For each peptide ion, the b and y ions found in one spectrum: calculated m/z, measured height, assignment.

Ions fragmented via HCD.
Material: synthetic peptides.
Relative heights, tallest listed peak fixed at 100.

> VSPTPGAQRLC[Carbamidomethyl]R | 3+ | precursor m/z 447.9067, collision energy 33
175.119  7.9 y1+
187.108  8.1 b2+
335.150  0.6 y2+
402.219  1.2 y6++
430.730  6.2 y7++
447.743  1.2 b9++
448.234  2.8 y3+
479.256  100.0 y8++
529.780  19.1 y9++
578.306  55.2 y10++
621.822  15.6 y11++
860.452  0.4 y7+
957.505  1.7 y8+
1058.552  0.3 y9+

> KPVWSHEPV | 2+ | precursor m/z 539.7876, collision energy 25
118.086  2.3 y1+
215.139  100.0 y2+
226.155  3.6 b2+
325.223  3.2 b3+
344.182  3.4 y3+
368.200  2.7 b6++
432.722  13.9 b7++
475.740  8.6 y8++
481.241  14.0 y4+
481.248  14.0 b8++
511.303  3.0 b4+
568.273  3.3 y5+
598.335  1.3 b5+
735.394  10.4 b6+
754.352  4.9 y6+
853.420  3.9 y7+
864.436  85.2 b7+
950.473  12.2 y8+

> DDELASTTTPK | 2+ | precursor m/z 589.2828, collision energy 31
147.113  3.9 y1+
231.061  57.8 b2+
244.166  41.0 y2+
345.213  11.1 y3+
353.193  0.4 y7++
360.104  75.3 b3+
446.261  6.0 y4+
473.188  13.1 b4+
474.256  0.3 y9++
544.225  4.3 b5+
547.309  12.9 y5+
631.257  0.9 b6+
634.341  55.4 y6+
705.378  100.0 y7+
818.462  39.6 y8+
947.504  11.4 y9+

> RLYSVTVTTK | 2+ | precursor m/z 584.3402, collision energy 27
147.113  69.4 y1+
248.160  100.0 y2+
270.192  2.3 b2+
349.208  86.6 y3+
360.706  10.2 b6++
410.240  4.8 b7++
433.256  2.6 b3+
448.277  12.6 y4+
460.764  20.6 b8++
520.288  3.9 b4+
549.324  13.4 y5+
619.356  29.4 b5+
648.393  2.5 y6+
720.404  44.4 b6+
735.425  2.7 y7+
819.472  78.5 b7+
898.488  3.6 y8+
920.520  70.9 b8+
1011.572  7.4 y9+
1021.568  48.4 b9+

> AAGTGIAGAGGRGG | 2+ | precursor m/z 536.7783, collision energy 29
143.081  10.3 b2+
200.103  6.0 b3+
289.162  0.7 y3+
301.151  9.0 b4+
301.654  0.9 y8++
346.183  3.2 y4+
358.172  9.0 b5+
386.707  1.1 y10++
403.205  17.6 y5+
437.230  1.8 y11++
465.741  4.4 y12++
470.752  0.8 b12++
471.256  10.2 b6+
474.242  9.7 y6+
499.262  0.4 b13++
501.260  1.8 y13++
531.263  69.4 y7+
542.293  3.7 b7+
599.315  0.9 b8+
602.300  100.0 y8+
670.352  0.9 b9+
715.385  12.9 y9+
772.406  31.0 y10+
873.454  3.4 y11+
930.475  9.8 y12+
1001.512  0.3 y13+

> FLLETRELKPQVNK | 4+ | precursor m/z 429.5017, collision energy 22
147.113  0.6 y1+
261.156  7.6 y2+
261.160  7.6 b2+
293.171  2.0 y5++
357.219  0.1 y6++
360.224  0.2 y3+
374.244  0.5 b3+
404.907  5.0 y10+++
413.761  1.2 y7++
447.921  5.1 y11+++
485.616  100.0 y12+++
485.617  100.0 b12+++
503.286  0.3 b4+
523.310  27.2 y13+++
585.336  1.9 y5+
606.857  0.7 y10++
671.378  1.4 y11++
727.920  0.4 y12++
727.922  0.4 b12++

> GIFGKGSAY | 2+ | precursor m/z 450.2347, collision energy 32
171.113  31.2 b2+
182.081  67.7 y1+
253.118  16.7 y2+
318.181  2.3 b3+
340.150  1.4 y3+
365.182  10.2 y7++
375.203  1.5 b4+
397.172  3.5 y4+
525.267  32.4 y5+
560.319  1.3 b6+
582.288  72.1 y6+
647.351  2.6 b7+
718.388  4.4 b8+
729.357  100.0 y7+

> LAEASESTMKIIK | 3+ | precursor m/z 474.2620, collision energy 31
147.113  100.0 y1+
185.128  87.2 b2+
260.197  38.5 y2+
410.752  14.6 y7++
518.789  46.7 y9++
554.308  69.5 y10++
581.295  12.9 b11++
618.829  48.2 y11++
632.416  16.1 y5+
654.347  80.5 y12++
820.496  46.0 y7+
949.539  19.1 y8+
1036.571  34.0 y9+
1107.608  17.1 y10+